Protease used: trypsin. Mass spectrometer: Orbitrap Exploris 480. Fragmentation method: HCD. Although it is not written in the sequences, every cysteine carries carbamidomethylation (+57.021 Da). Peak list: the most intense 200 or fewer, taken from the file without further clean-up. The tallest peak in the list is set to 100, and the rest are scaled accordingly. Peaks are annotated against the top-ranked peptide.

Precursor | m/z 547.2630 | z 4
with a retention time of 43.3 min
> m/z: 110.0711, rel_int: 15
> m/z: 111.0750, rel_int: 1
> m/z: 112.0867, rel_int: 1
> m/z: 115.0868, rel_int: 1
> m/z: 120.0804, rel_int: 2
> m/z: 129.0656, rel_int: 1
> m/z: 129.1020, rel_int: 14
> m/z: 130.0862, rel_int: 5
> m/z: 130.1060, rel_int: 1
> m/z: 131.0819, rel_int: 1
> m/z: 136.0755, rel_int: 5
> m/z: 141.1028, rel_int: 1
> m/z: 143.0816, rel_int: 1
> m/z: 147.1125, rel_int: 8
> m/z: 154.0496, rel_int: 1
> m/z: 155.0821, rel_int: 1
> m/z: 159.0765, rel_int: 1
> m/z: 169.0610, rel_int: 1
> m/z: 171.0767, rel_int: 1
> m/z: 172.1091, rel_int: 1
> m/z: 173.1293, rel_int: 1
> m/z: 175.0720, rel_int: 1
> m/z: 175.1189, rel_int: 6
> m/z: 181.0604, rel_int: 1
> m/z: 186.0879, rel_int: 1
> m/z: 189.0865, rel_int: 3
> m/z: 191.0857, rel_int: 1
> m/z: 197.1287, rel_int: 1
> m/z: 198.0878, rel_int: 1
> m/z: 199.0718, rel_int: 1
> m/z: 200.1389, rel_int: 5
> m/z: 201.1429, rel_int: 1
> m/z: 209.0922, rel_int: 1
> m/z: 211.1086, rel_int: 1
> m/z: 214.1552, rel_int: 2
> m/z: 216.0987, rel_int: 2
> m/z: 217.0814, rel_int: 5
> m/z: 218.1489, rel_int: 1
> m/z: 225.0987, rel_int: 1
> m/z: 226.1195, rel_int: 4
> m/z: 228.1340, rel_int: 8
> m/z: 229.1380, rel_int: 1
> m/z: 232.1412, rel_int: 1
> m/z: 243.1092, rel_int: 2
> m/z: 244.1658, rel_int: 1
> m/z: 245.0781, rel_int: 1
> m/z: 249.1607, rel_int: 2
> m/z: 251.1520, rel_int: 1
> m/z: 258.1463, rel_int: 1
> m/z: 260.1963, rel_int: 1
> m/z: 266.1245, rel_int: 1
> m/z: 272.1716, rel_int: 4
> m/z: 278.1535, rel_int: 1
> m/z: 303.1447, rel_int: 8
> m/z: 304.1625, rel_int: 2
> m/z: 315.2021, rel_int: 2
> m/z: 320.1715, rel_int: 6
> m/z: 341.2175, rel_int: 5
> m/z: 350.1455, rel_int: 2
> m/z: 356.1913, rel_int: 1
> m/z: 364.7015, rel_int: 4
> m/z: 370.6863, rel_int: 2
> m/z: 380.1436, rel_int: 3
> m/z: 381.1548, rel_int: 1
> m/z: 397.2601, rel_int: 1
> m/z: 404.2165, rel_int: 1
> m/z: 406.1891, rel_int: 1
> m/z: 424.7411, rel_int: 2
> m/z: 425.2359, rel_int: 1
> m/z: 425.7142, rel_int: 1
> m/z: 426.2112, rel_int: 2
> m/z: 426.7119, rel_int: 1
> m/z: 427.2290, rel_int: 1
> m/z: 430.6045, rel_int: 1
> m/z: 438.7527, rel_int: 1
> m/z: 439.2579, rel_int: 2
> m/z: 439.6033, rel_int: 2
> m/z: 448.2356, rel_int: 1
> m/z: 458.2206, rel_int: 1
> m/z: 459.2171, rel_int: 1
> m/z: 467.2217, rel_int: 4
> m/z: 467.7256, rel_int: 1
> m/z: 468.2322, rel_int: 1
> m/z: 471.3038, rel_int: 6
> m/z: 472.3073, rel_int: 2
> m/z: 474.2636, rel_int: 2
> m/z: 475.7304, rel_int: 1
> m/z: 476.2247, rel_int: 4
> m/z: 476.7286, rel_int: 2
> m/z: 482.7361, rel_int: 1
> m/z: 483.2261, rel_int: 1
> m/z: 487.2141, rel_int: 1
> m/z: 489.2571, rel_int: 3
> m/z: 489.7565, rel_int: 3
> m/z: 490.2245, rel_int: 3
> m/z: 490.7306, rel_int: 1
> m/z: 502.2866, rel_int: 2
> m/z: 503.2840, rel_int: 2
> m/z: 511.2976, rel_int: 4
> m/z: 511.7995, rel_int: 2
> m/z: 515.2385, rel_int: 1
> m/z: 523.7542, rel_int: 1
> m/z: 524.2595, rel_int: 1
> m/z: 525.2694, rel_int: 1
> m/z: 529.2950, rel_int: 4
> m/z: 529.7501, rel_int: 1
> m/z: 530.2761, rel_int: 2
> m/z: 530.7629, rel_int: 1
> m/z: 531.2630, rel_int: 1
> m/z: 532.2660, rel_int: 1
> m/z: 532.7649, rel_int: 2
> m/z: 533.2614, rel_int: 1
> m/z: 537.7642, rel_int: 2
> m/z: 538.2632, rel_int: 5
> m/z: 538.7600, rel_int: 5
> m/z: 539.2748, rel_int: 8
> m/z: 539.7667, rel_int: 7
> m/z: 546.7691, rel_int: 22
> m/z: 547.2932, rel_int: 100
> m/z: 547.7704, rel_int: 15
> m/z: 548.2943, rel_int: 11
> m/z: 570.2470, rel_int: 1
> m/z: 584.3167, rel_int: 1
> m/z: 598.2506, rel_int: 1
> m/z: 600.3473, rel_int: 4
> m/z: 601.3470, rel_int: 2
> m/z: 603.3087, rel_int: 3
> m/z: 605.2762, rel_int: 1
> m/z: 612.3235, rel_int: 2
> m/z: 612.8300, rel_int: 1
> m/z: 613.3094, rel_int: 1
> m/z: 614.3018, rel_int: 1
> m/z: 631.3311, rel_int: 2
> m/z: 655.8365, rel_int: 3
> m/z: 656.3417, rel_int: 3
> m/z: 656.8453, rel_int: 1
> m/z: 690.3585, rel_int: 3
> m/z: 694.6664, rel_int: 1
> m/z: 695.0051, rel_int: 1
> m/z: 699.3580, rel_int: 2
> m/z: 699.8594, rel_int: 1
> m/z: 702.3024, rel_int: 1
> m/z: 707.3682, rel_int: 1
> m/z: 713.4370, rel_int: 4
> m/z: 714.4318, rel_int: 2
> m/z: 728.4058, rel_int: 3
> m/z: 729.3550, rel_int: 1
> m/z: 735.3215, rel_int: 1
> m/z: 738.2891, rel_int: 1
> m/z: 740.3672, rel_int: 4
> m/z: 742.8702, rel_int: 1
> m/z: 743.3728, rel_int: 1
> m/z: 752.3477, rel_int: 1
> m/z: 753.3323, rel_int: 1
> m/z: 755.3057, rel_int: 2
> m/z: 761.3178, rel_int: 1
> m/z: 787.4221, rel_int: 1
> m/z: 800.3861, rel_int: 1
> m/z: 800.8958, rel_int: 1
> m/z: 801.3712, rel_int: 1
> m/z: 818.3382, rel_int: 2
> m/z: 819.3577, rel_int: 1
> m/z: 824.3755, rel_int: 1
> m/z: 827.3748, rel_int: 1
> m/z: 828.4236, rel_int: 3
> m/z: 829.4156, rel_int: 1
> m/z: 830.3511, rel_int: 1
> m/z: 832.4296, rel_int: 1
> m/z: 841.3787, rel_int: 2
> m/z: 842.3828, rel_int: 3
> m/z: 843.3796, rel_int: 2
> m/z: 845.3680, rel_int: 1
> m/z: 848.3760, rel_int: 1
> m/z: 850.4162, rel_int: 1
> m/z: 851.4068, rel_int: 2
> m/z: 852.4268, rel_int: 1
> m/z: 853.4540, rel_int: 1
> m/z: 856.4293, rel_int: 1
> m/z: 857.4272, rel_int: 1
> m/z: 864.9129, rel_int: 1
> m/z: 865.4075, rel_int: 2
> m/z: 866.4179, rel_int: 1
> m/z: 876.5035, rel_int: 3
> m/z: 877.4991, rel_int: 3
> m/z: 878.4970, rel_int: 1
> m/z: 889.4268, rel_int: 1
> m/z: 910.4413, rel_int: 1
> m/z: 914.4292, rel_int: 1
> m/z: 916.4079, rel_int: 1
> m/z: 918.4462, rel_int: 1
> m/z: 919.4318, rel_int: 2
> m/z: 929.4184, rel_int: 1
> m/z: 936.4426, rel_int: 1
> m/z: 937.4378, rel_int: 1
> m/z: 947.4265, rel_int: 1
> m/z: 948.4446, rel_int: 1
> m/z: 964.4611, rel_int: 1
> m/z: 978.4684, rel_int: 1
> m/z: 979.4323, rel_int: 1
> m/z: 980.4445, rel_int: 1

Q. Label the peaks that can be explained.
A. y1 = 147.11, y2 = 260.20, y3 = 397.26, y8^2 = 511.30, y10^2 = 612.32, y11^2 = 655.84, y12^2 = 699.36, y13^2 = 742.87, y14^2 = 800.39, y15^2 = 864.91, b2 = 216.10, b6 = 702.30, y1-H2O = 129.10, y1-NH3 = 130.09, y8-H2O^2 = 502.29, y10-H2O^2 = 603.31, y12-H2O^2 = 690.36, b2-H2O = 198.09, b2-NH3 = 199.07, b5-NH3 = 570.25, precursor^3 = 729.36, immonium H = 110.07, immonium R-NH3 = 112.09, immonium H M+1 = 111.08, y1-H2O M+1 = 130.11, y8^2 M+1 = 511.80, y10^2 M+1 = 612.83, y11^2 M+1 = 656.34, y11^2 M+2 = 656.85, y12^2 M+1 = 699.86, y13^2 M+1 = 743.37

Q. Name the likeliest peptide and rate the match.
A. SQNKEDSSSSDERPIEHLK (prob. 0.99)

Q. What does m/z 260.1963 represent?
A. m/z 260.1963: y2, the last 2 residues (LK), charge 1+.

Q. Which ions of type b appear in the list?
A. b2 and b6.

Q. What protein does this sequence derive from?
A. Ifi202b (L0HCN1), residues 337 to 355.

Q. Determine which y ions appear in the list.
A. y1, y2, y3, y8, y10, y11, y12, y13, y14 and y15.